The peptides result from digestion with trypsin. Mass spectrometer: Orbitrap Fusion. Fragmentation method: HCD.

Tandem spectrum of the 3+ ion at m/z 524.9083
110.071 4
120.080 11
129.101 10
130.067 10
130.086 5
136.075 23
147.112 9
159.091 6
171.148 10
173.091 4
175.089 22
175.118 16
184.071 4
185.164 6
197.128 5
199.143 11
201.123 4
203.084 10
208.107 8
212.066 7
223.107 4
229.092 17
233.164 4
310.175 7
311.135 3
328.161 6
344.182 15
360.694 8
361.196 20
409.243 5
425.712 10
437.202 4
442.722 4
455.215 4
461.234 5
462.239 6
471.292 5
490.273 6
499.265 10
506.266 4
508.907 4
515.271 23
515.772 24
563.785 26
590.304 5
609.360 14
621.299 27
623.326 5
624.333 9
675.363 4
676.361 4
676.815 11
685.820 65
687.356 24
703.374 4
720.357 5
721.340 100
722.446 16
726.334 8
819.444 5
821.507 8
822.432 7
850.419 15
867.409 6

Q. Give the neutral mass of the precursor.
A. 1571.703 Da, which is the difference m/z − 1.00728 multiplied by 3.

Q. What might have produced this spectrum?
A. MAEDELFNRYER (prob. 0.99)

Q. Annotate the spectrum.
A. 175.12 = y1; 623.33 = y4; 442.72 = y6^2+; 499.27 = y7^2+; 563.79 = y8^2+; 621.30 = y9^2+; 685.82 = y10^2+; 721.34 = y11^2+; 203.08 = b2; 867.41 = y6-17; 676.82 = y10-18^2+; 175.09 = a2; 120.08 = Imm-F; 136.08 = Imm-Y
Probably co-isolated: NNVLVLYSK (2+, m/z 525.30): 147.11 = y1; 229.09 = b2; 328.16 = b3; 609.36 = y5; 722.45 = y6; 821.51 = y7